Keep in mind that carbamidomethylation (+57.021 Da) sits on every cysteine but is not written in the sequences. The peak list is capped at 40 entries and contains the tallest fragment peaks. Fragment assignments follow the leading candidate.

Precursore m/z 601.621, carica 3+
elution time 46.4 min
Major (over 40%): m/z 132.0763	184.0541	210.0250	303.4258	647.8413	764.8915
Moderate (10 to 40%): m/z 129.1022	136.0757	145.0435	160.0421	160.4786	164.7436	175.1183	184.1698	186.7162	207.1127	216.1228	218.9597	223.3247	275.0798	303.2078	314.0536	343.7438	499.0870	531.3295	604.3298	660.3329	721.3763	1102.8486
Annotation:
175.1183: y1 +R
531.3295: y4 +EVK
604.3298: y10++
647.8413: y11++ +S
721.3763: y12++ +F
764.8915: y13++ +S
275.0798: b2 +NC
Potential peptides:
1. NCSFSSGKEQFEVKR | 0.90
Backbone bonds with an ion: 6 of 14; Protein: E3 ubiquitin-protein ligase RBBP6 (Dvir\GJ20426, B4LPE7); Residues: 165-179; Stretches of unproven order: N1-C2, S6-F11, E12-K14

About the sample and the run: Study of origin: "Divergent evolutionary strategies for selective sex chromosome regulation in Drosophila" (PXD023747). The sample material stems from Drosophila virilis. Conditions of this sample: treatment: FLAG pull-down of MSL2vir-FLAG; extract: anti-FLAG affinity purification, on-bead tryptic digest. The digestion used trypsin. The spectra come from Q Exactive HF, and fragmentation was by HCD.